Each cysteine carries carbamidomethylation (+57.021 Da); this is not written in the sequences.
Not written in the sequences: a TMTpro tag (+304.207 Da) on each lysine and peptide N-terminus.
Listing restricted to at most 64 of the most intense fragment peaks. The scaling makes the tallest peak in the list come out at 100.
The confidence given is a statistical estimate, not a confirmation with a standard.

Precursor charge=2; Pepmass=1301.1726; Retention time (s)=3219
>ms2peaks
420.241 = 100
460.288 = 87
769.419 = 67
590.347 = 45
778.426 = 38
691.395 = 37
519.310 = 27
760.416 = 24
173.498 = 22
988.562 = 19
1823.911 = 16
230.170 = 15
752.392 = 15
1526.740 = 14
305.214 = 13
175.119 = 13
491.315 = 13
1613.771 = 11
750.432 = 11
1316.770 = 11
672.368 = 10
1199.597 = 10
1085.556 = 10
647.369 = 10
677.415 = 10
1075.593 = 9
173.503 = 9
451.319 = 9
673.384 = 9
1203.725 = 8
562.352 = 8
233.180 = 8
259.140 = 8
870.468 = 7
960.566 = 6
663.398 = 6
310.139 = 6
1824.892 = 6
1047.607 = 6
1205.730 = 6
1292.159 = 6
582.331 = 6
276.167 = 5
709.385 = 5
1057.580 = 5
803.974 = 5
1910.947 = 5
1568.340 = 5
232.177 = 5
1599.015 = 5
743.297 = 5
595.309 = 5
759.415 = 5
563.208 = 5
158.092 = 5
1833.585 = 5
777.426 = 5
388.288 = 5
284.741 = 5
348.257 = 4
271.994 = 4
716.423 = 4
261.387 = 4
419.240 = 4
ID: DVATSPISPTENNTTPPDALTR [very high]
Modifications: only the fixed ones | Molecular formula: C104[13C]7H182N28[15N]2O41 | Mass error: +2.0 ppm | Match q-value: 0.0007 | Protein's organism: Rattus norvegicus | Observed mass: 2600.331 Da | Stretches of unproven order: P6-I7, P9-E11, N13-T14, P17-D18, A19-L20
Fragment assignments:
175.12	y1 +R
276.17	y2 +T
460.29	y4 +AL
672.37	y6 +PD
769.42	y7 +P
870.47	y8 +T
1085.56	y10 +NT
1199.60	y11 +N
1526.74	y14 +PTE
1613.77	y15 +S
1823.91	y17 +PI
1910.95	y18 +S
420.24	b1 +D
519.31	b2 +V
590.35	b3 +A
691.40	b4 +T
778.43	b5 +S
988.56	b7 +PI
1075.59	b8 +S
158.09	y1-NH3
259.14	y2-NH3
752.39	y7-NH3
673.38	b4-H2O
760.42	b5-H2O
1057.58	b8-H2O
491.32	a2
562.35	a3
663.40	a4
750.43	a5
960.57	a7
1047.61	a8
1292.16	prec-H2O^2
310.14	internal PPD
595.31	internal PPDALT
305.21	intact tag

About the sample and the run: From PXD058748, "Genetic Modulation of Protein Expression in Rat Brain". Derived from Rattus norvegicus. Sample conditions: material: whole brain. Digested with trypsin. How were the spectra acquired? On Orbitrap Fusion, using HCD.